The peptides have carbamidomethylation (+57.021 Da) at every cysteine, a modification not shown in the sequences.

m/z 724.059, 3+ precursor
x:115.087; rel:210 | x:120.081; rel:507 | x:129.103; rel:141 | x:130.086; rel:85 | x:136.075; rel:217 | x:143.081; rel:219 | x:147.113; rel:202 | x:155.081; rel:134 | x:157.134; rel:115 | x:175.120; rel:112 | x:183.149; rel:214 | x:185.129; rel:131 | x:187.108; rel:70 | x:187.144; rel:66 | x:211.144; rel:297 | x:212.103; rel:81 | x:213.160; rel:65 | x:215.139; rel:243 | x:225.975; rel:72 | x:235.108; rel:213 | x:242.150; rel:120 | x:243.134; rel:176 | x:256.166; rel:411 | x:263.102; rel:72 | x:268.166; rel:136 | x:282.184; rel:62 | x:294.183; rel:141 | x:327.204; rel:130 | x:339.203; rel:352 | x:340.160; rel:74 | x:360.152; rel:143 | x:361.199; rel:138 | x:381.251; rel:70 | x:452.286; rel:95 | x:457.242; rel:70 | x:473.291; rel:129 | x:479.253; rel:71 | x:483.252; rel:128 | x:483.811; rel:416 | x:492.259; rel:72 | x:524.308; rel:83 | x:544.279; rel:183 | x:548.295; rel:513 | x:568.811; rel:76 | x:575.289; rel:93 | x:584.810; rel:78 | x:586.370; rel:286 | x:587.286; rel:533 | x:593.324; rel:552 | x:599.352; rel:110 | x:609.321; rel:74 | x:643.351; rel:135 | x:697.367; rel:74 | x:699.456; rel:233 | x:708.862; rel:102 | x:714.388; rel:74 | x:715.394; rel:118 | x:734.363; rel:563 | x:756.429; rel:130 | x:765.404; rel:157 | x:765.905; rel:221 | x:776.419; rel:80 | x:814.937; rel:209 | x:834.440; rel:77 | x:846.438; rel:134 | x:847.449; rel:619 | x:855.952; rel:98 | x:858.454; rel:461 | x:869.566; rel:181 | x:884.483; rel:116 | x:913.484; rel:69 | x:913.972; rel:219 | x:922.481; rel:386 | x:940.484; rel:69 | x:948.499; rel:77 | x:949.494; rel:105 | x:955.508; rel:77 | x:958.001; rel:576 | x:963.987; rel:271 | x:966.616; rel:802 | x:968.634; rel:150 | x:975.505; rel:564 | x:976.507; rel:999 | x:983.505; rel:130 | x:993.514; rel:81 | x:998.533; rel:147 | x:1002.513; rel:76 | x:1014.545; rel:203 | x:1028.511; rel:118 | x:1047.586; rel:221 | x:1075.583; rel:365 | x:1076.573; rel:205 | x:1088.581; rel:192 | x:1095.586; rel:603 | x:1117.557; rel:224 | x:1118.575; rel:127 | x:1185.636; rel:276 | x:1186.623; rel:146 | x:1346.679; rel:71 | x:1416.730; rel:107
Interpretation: AALAQSVLAEVPNQLVSYFK with a sodium ion in place of a proton (+21.982 Da); the site is not settled
How sure: 0.90
Measured neutral mass: 2169.155 Da
Marked peaks: y1+ 147.113; y2+ 294.183; y3+ 457.242; y4+ 544.279; y5+ 643.351; y6+ 756.429; y7+ 884.483; y8+ 998.533; y9+ 1095.586; y9++ 548.295; y12+ 1416.730; y12++ 708.862; y13++ 765.404; y14++ 814.937; y15++ 858.454; y16++ 922.481; y17++ 958.001; y18++ 1014.545; b2+ 143.081; b3+ 256.166; b4+ 327.204; b10+ 976.507; b11+ 1075.583; y1-H2O+ 129.103; y1-NH3+ 130.086; y16-H2O++ 913.484; y16-NH3++ 913.972; y17-NH3++ 949.494; a2+ 115.087; a11+ 1047.586; internal PNQ 340.160; F immonium 120.081; Y immonium 136.075; y13++ isotope 765.905

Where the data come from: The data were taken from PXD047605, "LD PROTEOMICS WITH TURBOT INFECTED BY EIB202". The sample under study is from Scophthalmus maximus. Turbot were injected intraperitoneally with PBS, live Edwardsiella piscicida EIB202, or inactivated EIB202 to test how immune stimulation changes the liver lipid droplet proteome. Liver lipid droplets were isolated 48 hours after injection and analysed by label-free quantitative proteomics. Experimental condition: material: liver lipid droplets; time: 48 hours post-injection; treatment: PBS injection (control). Proteins were digested with trypsin. Acquisition details: instrument Q Exactive HF, fragmentation HCD.